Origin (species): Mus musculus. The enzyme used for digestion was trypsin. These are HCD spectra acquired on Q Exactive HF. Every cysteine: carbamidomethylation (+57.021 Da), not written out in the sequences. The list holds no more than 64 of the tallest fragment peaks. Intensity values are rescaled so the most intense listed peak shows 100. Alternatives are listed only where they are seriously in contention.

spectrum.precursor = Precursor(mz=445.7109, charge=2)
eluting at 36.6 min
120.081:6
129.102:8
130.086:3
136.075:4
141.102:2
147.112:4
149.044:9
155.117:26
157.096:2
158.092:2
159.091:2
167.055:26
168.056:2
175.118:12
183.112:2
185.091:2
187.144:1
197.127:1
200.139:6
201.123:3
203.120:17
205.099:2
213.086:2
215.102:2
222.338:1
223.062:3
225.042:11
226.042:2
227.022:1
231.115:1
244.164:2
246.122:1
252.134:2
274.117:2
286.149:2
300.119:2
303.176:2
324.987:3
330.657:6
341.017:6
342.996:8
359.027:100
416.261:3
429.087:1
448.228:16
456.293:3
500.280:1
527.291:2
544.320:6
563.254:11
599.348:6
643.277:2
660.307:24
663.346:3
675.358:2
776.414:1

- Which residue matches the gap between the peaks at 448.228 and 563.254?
  The residue matching the gap of 115.026 is aspartate (D), residue mass 115.027.

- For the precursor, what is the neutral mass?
  Mass (neutral) 889.407 Da, computed as (m/z − 1.00728) × 2.

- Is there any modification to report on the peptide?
  No reportable modification.

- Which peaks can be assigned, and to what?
  175.118: y1 +R
448.228: y3 +SW
563.254: y4 +D
660.307: y5 +P
330.657: y5++
231.115: b2 +VM
158.092: y1-NH3
643.277: y5-NH3
203.120: a2
300.119: internal PDS
159.091: imm(W)

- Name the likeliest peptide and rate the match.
  VMPDSWR
Confidence in the match: 0.99

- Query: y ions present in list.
  y1, y3, y4 and y5.

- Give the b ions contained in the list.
  b2.

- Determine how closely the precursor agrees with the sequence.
  m/z calculated: 445.7131. Resulting error: -4.9 ppm.

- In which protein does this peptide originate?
  Phosphatidylserine lipase ABHD16A (Abhd16a, Q9Z1Q2), residues 390 to 396.